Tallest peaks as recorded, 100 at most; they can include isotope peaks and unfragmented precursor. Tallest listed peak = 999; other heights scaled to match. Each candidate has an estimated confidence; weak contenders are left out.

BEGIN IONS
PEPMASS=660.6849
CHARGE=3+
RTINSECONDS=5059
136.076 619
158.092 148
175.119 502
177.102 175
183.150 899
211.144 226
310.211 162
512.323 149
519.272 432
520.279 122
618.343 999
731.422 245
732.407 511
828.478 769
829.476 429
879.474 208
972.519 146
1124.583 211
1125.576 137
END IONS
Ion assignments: 175.119: y1, 519.272: y4, 618.343: y5, 731.422: y6, 828.478: y7, 972.519: y9, 512.323: b4, 732.407: b6, 879.474: b7, 158.092: y1-NH3, 183.150: internal PI-CO, 211.144: internal PI, 310.211: internal PIV, 136.076: imm Y, 520.279: y4 isotope, 829.476: y7 isotope
Peptide: LREIYGFEGSPIVVNMR
Est. probability: 0.99
Close rivals: none close
Mods: none
Formula: C89H142N24O25S
Monoisotopic mass: 1979.0299 Da
Precursor error: +1.5 ppm
Explained intensity: 93%
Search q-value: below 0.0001

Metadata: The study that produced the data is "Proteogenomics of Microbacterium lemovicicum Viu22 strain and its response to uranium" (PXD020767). This sample is of Microbacterium sp. LEw-1055 origin. Proteins separated by SDS-PAGE, bands sliced and digested with trypsin; peptides analysed by nanoLC-MS/MS on a Q Exactive HF with a 180-min gradient. Sample conditions: strain: Viu22. Digestion enzyme: trypsin. For these measurements the instrument was Q Exactive HF.